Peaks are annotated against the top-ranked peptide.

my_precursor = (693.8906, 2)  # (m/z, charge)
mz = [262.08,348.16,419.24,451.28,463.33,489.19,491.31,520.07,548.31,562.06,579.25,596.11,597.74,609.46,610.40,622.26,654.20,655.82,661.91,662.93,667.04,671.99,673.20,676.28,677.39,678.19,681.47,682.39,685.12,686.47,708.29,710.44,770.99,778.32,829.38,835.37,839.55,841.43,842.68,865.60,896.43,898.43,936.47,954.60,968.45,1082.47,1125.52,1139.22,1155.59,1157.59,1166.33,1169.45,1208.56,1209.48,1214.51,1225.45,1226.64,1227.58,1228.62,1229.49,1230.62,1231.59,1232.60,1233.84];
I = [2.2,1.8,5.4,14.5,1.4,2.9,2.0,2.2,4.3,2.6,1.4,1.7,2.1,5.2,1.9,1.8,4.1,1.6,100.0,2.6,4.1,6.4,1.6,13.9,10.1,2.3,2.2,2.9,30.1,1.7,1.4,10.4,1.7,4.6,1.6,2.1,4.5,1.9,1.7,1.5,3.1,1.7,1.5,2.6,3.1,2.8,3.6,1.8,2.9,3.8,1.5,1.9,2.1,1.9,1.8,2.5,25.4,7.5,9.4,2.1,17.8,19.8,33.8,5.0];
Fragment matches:
b1 419.24
y1 451.28
b2 548.31
y3 609.46
y3 13C 610.40
b3 677.39
b3 13C 678.19
parent-H2O++ 685.12
y4 710.44
b4 778.32
b5 835.37
y5 839.55
b6 936.47
y6 968.45
Best candidate: (+304.21)-NEETGTK(+304.21) - confident
Molecular formula: C46[13C]14H101N11[15N]4O21
Calculated mass: 1385.7648 Da
Backbone bonds with an ion: 6 of 6
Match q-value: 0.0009
Neutral mass: 1385.767 Da
Stretches of unproven order: none

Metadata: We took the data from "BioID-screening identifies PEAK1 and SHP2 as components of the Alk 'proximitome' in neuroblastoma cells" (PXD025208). The sample comes from Homo sapiens. The protease here was trypsin. Instrument used: Orbitrap Fusion Lumos. Fragmentation used: CID. Fragment tolerance: 0.5 m/z.